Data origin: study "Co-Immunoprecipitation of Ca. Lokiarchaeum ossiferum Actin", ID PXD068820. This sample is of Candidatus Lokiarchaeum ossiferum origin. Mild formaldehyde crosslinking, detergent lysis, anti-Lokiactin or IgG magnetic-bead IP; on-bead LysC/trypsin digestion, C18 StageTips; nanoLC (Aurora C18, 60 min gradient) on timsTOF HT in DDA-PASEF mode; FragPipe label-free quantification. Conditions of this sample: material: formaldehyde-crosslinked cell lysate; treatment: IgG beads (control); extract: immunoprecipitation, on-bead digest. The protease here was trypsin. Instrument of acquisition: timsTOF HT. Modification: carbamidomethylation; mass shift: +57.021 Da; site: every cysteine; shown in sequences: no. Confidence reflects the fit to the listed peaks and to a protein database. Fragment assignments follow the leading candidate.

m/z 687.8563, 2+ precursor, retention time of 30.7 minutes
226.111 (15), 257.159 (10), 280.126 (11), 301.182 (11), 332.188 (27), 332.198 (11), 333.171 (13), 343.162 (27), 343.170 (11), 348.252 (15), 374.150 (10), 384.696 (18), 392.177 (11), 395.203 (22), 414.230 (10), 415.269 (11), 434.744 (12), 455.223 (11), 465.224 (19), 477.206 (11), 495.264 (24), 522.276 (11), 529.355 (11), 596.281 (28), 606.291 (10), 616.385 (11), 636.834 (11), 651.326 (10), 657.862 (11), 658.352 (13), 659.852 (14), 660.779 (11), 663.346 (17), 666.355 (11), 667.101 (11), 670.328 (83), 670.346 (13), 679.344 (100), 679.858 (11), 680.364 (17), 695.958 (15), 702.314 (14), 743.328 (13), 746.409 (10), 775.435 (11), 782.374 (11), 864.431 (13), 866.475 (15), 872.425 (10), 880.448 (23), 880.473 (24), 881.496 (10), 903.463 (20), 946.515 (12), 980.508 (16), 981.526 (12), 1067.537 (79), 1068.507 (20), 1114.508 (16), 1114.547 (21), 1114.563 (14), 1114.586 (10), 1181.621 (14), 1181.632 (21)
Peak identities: 866.475 (y7); 980.508 (y8); 1067.537 (y9); 395.203 (b4); 596.281 (b6); 872.425 (b8); 257.159 (y2-H2O); 606.291 (b11-NH3++); 679.344 (precursor-NH3++)
Best hit: GHISNSYLDLQK
Conf.: 0.90
PTMs: none
Chemical formula: C60H95N17O20
Precursor error: +3.0 ppm
Cleavages seen: 5 of 11
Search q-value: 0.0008
From protein: Ferredoxin-type protein NapF (NEF87_004056, A0ABY6HW74)
Organism: Candidatus Lokiarchaeum
Measured neutral mass: 1373.698 Da